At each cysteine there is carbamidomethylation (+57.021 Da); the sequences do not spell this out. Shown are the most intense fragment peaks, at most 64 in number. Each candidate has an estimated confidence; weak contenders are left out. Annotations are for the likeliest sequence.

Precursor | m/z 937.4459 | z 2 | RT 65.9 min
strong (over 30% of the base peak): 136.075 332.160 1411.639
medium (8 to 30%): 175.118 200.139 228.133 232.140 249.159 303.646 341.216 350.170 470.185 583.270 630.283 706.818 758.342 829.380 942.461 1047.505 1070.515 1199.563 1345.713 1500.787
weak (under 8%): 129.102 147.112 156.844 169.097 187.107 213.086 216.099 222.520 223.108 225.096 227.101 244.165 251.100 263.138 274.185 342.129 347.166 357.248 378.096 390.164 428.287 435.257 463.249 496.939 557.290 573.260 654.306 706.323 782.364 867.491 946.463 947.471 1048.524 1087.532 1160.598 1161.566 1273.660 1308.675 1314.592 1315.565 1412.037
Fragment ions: 175.118 -> y1 +R; 232.140 -> y2 +G; 347.166 -> y3 +N[Deamidated]; 573.260 -> y5 +PE; 630.283 -> y6 +G; 758.342 -> y7 +Q; 829.380 -> y8 +A; 942.461 -> y9 +I; 1070.515 -> y10 +Q; 1199.563 -> y11 +E; 1314.592 -> y12 +D; 1411.639 -> y13 +P; 706.323 -> y13(2+); 187.107 -> b2 +VS; 350.170 -> b3 +Y; 463.249 -> b4 +I; 169.097 -> b2-H2O; 332.160 -> b3-H2O; 435.257 -> a4; 213.086 -> internal-PD; 223.108 -> internal-SY-CO; 227.101 -> internal-PE; 251.100 -> internal-SY; 342.129 -> internal-PDE; 470.185 -> internal-PDEQ; 583.270 -> internal-PDEQI; 654.306 -> internal-PDEQIA; 136.075 -> immonium Y
Putative peptide: VSYIPDEQIAQGPEN[Deamidated]GR, probability 99%
Modified residues: deamidation on N15; Molecular formula: C80H124N22O30; Calculated mass: 1872.8854 Da; Matched intensity: 71%; Bond coverage: 14 of 16; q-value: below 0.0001; From protein: Insulin-like growth factor 2 mRNA-binding protein 1 (IGF2BP1, Q9NZI8); Protein positions: 151-167; Taxon: Homo sapiens; Neutral mass: 1872.877 Da; Order taken from the database: V1-S2, P13-E14

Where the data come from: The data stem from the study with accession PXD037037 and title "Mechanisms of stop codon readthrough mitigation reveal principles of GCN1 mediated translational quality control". Organisms in this study: Caenorhabditis elegans and Homo sapiens. Protease for the digest: trypsin. Instrument used: Q Exactive HF. Fragmentation used: HCD.